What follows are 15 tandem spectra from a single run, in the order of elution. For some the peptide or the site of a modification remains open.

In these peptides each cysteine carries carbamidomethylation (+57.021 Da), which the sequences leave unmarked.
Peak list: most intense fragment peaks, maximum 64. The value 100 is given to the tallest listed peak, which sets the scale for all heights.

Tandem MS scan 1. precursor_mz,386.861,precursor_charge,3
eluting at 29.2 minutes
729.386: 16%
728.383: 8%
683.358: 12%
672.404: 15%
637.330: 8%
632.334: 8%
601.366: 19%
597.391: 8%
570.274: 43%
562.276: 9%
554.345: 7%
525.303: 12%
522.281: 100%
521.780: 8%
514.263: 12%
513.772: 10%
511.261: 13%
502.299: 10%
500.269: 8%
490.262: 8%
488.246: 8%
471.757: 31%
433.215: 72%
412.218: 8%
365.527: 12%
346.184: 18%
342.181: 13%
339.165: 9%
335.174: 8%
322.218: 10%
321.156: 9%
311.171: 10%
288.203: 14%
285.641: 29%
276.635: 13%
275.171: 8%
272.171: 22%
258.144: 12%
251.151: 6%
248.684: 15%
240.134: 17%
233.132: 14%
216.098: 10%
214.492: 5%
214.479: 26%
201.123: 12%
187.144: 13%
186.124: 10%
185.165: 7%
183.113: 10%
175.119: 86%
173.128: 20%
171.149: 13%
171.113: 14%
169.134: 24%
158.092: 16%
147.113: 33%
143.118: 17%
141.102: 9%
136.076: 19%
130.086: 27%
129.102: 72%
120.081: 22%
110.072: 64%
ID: M[+15.9949]LNTLHSGNR - very high, 98%
Order taken from the database: M1-T4, G8-N9
Fragment matches:
110.072	immonium H
158.092	y1-NH3
175.119	y1
233.132	a2
276.635	y5-H2O(2+)
285.641	y5(2+)
311.171	b3-CH4SO
342.181	y6(2+)
346.184	y3
365.527	precursor-CH4SO(3+)
412.218	b4-CH4SO
433.215	y4
525.303	b5-CH4SO
570.274	y5
683.358	y6

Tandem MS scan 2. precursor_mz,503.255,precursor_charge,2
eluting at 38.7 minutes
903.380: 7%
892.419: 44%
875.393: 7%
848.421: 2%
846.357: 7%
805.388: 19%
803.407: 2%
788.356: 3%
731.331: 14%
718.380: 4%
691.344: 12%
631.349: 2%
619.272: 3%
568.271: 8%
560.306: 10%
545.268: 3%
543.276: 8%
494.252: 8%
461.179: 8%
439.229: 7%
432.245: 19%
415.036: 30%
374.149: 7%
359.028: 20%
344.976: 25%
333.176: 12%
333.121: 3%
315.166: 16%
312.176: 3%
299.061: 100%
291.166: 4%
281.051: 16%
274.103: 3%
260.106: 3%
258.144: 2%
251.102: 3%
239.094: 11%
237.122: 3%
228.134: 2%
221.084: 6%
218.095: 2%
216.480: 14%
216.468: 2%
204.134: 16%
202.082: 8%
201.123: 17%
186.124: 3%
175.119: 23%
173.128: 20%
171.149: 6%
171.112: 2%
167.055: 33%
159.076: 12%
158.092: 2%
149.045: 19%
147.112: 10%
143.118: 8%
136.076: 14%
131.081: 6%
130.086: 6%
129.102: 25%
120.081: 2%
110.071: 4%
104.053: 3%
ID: ISNMQVEGK - very high, 99%
Order taken from the database: none
Fragment matches:
104.053	immonium M
129.102	y1-H2O
130.086	y1-NH3
147.112	y1
173.128	a2
186.124	y2-H2O
201.123	b2
204.134	y2
315.166	b3
333.121	internal-SNM
333.176	y3
374.149	internal-NMQ
432.245	y4
461.179	internal-SNMQ
494.252	precursor-H2O(2+)
543.276	y5-NH3
560.306	y5
691.344	y6
788.356	y7-NH3
805.388	y7
875.393	y8-NH3
892.419	y8

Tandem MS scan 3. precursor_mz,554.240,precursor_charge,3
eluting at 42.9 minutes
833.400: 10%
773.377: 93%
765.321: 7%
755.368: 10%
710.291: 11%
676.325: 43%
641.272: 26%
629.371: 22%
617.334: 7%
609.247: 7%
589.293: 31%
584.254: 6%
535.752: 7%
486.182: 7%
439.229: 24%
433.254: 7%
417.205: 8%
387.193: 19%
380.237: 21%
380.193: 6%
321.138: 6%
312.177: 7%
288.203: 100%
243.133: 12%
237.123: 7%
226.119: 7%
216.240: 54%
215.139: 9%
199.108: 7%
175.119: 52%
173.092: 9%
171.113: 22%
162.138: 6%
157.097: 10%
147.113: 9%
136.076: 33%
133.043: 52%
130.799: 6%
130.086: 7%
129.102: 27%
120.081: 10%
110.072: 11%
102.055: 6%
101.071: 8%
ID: TPPCQGSCPSGEDIR - very high, 99%
Order taken from the database: T1-P2, P3-Q5, S7-C8, G11-D13
Fragment matches:
101.071	immonium Q
102.055	immonium E
133.043	immonium C(cam)
171.113	a2
175.119	y1
199.108	b2
288.203	y2
387.193	y7(2+)
486.182	internal-PSGED
584.254	b5
589.293	y5
641.272	b6
676.325	y6
710.291	b7-H2O
755.368	y7-H2O
773.377	y7

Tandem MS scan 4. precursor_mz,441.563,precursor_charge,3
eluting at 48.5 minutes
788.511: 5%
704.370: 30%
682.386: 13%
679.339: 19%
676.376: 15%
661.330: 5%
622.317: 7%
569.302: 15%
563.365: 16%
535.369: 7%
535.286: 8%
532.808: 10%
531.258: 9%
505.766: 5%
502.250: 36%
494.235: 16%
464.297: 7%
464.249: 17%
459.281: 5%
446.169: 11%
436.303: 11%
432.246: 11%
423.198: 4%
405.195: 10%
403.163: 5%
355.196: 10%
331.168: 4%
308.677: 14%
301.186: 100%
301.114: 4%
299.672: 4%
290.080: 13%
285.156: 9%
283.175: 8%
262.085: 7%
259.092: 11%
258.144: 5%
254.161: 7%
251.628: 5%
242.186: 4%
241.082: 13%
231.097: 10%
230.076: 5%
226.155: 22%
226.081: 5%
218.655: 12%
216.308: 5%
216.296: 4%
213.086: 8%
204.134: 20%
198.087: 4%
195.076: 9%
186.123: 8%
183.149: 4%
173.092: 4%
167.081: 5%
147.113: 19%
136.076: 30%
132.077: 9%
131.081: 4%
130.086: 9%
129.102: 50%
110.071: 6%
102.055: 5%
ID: IKCEIGSAYPGK - very high, 99%
Order taken from the database: I1-K2, C3-E4
Fragment matches:
102.055	immonium E
129.102	y1-H2O
130.086	y1-NH3
136.076	immonium Y
147.113	y1
186.123	y2-H2O
204.134	y2
242.186	b2
258.144	internal-IGS
283.175	y3-H2O
301.186	y3
331.168	y7-H2O(2+)
403.163	internal-CEI
464.249	y4
531.258	b4
535.286	y5
622.317	y6
661.330	y7-H2O
679.339	y7

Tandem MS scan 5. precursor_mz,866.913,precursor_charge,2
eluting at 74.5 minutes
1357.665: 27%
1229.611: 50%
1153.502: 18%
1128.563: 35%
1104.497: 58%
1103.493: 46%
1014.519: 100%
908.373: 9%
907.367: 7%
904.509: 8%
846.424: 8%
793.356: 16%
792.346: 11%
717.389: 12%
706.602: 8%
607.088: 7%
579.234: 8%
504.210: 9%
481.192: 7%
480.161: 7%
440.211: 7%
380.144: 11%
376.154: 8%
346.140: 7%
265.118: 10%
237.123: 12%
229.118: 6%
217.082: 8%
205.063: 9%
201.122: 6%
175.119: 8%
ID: DLM[+15.9949]GATNPAEAEAGTIR - very high, 99%
Order taken from the database: D1-L2, G4-A5, P8-A9, A11-I16
Fragment matches:
175.119	y1
201.122	a2
205.063	internal-M[+15.9949]G
229.118	b2
376.154	b3
440.211	b5-CH4SO
504.210	b5
717.389	y7
846.424	y8
1014.519	y10
1128.563	y11
1229.611	y12
1357.665	y14

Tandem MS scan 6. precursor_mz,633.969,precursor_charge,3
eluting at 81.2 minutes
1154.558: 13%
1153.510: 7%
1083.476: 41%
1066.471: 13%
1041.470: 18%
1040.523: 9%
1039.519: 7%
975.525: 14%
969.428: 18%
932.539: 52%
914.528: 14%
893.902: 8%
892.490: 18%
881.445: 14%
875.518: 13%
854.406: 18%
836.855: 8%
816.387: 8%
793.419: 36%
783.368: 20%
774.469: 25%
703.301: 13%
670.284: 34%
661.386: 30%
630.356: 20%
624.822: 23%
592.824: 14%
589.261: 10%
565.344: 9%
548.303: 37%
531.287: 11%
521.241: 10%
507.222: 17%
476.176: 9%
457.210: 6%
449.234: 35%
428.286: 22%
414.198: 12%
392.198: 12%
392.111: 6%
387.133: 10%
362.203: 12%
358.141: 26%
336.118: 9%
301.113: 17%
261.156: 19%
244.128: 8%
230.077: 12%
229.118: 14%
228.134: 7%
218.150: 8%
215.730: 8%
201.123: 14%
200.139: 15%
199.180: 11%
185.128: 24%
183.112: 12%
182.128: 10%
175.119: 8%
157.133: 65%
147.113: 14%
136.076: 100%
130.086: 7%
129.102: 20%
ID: not identified

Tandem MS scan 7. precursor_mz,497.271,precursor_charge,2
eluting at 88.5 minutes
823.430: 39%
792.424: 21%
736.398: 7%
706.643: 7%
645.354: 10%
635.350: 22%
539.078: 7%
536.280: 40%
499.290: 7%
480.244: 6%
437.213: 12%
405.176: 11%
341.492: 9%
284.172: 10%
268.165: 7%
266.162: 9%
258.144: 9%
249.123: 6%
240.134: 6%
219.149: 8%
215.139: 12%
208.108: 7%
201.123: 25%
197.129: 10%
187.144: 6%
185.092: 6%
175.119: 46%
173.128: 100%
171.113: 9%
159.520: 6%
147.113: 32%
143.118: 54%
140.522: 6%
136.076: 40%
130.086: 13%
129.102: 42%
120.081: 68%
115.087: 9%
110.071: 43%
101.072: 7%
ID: unidentified

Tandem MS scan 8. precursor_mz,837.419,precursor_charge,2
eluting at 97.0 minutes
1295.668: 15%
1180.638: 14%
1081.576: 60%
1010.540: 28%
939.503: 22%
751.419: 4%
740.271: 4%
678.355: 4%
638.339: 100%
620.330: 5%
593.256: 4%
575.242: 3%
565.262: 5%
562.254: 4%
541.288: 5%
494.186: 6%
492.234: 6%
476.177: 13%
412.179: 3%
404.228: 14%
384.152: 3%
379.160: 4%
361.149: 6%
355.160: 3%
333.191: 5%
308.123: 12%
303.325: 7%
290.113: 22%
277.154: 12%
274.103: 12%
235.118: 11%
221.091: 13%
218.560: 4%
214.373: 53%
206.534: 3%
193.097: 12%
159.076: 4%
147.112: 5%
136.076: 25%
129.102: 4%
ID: TNYDDISKVPHAWK - moderate, 65%; alternatively TNDYDISKVPHAWK - very low, 5%
Fragment matches (top candidate):
129.102	y1-H2O
136.076	immonium Y
147.112	y1
333.191	y2
361.149	b3-H2O
379.160	b3
404.228	y3
476.177	b4-H2O
492.234	internal-PHAW
494.186	b4
541.288	y4
638.339	y5
1180.638	y10
1295.668	y11

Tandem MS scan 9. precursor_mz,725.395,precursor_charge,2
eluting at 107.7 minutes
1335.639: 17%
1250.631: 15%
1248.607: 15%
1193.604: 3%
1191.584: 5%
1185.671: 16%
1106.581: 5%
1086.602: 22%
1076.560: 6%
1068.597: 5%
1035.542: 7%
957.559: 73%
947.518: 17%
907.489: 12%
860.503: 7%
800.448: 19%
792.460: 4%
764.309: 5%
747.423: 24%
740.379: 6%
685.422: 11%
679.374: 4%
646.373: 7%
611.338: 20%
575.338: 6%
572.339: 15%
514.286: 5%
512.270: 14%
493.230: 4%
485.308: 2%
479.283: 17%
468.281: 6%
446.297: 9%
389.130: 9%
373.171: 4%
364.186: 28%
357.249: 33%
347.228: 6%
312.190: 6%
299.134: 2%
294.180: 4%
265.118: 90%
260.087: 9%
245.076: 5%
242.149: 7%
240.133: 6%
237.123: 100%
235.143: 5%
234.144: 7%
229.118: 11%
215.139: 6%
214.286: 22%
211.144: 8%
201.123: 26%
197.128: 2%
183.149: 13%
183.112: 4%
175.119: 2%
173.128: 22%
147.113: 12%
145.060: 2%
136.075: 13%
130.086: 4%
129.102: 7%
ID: TYVEPITAEVISK - very high, 99%
Order taken from the database: T1-Y2
Fragment matches:
129.102	y1-H2O
130.086	y1-NH3
136.075	immonium Y
147.113	y1
173.128	internal-IS-CO
183.112	internal-IS-H2O
183.149	internal-PI-CO
197.128	internal-IT-H2O
201.123	internal-IS
211.144	internal-PI
215.139	internal-IT
229.118	internal-VE
234.144	y2
237.123	a2
265.118	b2
294.180	internal-PIT-H2O
312.190	internal-PIT
347.228	y3
364.186	b3
446.297	y4
479.283	y9(2+)
493.230	b4
512.270	internal-PITAE
575.338	y5
611.338	internal-PITAEV
646.373	y6
747.423	y7
860.503	y8
957.559	y9
1068.597	y10-H2O
1086.602	y10
1185.671	y11

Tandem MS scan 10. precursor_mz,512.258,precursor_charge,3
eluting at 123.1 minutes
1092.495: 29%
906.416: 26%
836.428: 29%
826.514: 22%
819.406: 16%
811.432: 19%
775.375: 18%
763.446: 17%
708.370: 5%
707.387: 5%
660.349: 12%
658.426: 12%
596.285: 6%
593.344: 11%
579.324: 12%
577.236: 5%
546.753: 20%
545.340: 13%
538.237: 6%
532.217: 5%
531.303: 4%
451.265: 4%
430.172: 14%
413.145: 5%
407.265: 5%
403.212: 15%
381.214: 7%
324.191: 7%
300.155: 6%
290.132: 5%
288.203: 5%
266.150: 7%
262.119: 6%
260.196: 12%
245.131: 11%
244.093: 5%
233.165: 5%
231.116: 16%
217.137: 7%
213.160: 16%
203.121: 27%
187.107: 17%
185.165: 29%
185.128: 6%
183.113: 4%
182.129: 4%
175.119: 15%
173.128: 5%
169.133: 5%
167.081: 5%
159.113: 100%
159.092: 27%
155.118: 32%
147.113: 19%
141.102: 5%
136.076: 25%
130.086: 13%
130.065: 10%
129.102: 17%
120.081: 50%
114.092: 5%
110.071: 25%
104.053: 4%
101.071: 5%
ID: VMLVWMDEKPMR - very high, 99%
Order taken from the database: V1-M2, P10-M11
Fragment matches:
104.053	immonium M
159.092	immonium W
175.119	y1
203.121	a2
231.116	b2
403.212	y3
531.303	y4
538.237	y8-NH3(2+)
546.753	y8(2+)
596.285	y9(2+)
660.349	y5
775.375	y6
906.416	y7
1092.495	y8

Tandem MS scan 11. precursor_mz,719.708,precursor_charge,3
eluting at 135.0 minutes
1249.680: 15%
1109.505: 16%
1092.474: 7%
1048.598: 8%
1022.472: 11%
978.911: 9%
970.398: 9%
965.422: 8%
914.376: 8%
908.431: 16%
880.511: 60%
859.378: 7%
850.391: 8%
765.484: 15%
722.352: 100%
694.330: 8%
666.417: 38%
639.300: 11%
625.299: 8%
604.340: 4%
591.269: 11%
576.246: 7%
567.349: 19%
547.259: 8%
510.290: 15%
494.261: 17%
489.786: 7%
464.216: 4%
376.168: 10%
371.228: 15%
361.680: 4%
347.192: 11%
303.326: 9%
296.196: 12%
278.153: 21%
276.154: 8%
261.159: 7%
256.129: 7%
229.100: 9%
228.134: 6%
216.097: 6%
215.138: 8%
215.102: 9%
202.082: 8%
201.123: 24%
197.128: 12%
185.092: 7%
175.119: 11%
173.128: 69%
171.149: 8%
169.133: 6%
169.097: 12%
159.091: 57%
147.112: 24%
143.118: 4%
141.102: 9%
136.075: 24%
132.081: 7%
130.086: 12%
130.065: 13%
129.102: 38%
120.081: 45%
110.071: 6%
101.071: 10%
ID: not identified

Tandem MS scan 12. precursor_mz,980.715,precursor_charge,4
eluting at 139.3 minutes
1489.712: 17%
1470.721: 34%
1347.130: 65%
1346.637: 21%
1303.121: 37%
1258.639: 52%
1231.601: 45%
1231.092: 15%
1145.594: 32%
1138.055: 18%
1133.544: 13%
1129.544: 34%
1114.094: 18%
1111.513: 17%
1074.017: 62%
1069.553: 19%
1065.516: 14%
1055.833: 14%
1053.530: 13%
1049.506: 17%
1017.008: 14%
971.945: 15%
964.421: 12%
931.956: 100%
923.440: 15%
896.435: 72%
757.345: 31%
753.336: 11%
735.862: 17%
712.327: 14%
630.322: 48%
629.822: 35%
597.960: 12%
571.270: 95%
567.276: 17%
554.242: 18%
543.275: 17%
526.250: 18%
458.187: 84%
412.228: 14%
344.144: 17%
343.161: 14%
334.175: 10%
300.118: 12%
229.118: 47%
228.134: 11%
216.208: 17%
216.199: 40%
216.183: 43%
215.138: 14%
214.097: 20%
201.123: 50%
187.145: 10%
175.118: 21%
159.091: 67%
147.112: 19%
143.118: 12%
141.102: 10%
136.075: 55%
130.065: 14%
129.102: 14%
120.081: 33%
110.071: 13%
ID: DLDNIWWDGLSGSWQNAVAPSHPDPIAGNHAWHQK - very high, 99%
Order taken from the database: D1-L2, W7-L10, G12-S13, A17-V18, P20-H22, P23-D24, P25-W32, H33-Q34
Fragment matches:
110.071	immonium H
129.102	y1-H2O
147.112	y1
159.091	immonium W
201.123	a2
228.134	internal-NI
229.118	b2
343.161	internal-LDN
344.144	b3
412.228	y3
458.187	b4
543.275	a5
554.242	b5-NH3
571.270	b5
597.960	y16(3+)
629.822	y11(2+)
630.322	y11(2+) 13C
735.862	y13(2+)
757.345	b6
896.435	y16(2+)
923.440	y17-NH3(2+)
931.956	y17(2+)
1017.008	y19(2+)
1065.516	y20-NH3(2+)
1074.017	y20(2+)
1129.544	y21-NH3(2+)
1138.055	y21(2+)
1231.092	y22(2+)
1258.639	y11
1303.121	y24(2+)
1346.637	y25(2+)
1347.130	y25(2+) 13C
1470.721	y13

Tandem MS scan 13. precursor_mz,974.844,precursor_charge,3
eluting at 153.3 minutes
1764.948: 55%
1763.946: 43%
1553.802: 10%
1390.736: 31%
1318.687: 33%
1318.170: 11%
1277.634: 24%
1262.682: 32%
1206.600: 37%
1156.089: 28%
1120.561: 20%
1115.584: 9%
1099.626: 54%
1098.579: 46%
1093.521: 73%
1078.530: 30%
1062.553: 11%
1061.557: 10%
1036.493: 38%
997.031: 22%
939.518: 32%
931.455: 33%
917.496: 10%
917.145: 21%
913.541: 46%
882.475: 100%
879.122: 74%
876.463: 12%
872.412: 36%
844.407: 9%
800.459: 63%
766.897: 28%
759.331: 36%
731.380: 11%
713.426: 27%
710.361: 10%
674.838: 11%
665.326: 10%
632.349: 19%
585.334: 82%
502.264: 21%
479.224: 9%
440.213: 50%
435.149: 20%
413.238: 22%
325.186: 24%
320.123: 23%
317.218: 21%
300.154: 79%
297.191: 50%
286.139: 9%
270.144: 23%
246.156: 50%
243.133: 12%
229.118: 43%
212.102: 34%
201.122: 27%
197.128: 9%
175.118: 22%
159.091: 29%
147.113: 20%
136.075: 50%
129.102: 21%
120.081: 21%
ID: DIALPVLHM[+15.9949]PQMVALALGCTESEIGLK - low, 50%; alternatively DIALPVLHMPQM[+15.9949]VALALGCTESEIGLK - low, 40%
Fragment matches (top candidate):
129.102	y1-H2O
147.113	y1
201.122	a2
229.118	b2
300.154	b3
317.218	y3
413.238	b4
731.380	b13(2+)
766.897	b14(2+)
876.463	y8
1036.493	y9
1093.521	y10
1206.600	y11
1277.634	y12

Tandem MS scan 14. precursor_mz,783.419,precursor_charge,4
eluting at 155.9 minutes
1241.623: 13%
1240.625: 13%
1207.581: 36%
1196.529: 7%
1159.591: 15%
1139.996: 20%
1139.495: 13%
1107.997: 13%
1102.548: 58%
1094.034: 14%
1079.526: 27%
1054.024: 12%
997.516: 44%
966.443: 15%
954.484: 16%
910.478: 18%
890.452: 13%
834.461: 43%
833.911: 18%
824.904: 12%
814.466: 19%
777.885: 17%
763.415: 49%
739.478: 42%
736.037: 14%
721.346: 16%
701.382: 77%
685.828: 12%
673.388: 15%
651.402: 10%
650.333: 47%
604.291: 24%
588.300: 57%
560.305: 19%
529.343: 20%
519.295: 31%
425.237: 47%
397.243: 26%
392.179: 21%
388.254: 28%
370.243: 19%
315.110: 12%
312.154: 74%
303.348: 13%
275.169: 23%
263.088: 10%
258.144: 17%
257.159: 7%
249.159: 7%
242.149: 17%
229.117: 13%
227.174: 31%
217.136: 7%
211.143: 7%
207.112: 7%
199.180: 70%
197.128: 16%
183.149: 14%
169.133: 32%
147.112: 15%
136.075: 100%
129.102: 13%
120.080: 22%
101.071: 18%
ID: IIPVDIYLPGCAPRPETLQYALMMLQK - very high, 99%
Order taken from the database: P3-I6, G10-Q19
Fragment matches:
101.071	immonium Q
129.102	y1-H2O
136.075	immonium Y
147.112	y1
199.180	a2
227.174	b2
257.159	y2-H2O
258.144	y2-NH3
275.169	y2
312.154	internal-PVD
315.110	internal-PGC
370.243	y3-H2O
388.254	y3
392.179	internal-DIY
425.237	internal-IPVD
519.295	y4
588.300	internal-PVDIY
650.333	y5
651.402	b6
701.382	internal-PVDIYL
763.415	y6
814.466	b7
834.461	y7
997.516	y8
1054.024	y18(2+)
1094.034	y19-NH3(2+)
1102.548	y19(2+)
1240.625	y21(2+)

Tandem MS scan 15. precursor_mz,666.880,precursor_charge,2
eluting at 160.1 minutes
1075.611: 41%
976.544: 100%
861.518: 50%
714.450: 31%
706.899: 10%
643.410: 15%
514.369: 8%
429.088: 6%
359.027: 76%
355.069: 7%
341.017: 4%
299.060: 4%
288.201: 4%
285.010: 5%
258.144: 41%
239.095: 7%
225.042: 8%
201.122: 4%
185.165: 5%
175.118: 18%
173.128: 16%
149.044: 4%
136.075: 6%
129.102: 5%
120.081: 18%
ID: SGLVDFAELLLR - very high, 99%
Order taken from the database: S1-L3
Fragment matches:
120.081	immonium F
175.118	y1
258.144	b3
288.201	y2
514.369	y4
643.410	y5
714.450	y6
861.518	y7
976.544	y8
1075.611	y9

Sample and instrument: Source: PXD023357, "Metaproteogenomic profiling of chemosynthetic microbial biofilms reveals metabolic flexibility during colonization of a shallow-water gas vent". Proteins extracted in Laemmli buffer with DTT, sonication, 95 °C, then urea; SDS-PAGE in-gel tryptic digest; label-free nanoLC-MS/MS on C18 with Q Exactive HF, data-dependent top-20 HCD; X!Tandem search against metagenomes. Sample conditions: organism: microbial mat metagenome (Epsilon- and Gammaproteobacteria); material: filamentous microbial biofilm; setting: shallow-water marine gas vent, about 3 m depth; extract: total protein, Laemmli buffer and urea, in-gel trypsin digest; method: label-free nanoLC-MS/MS, C18, Q Exactive HF, data-dependent acquisition. The proteins had been digested by trypsin.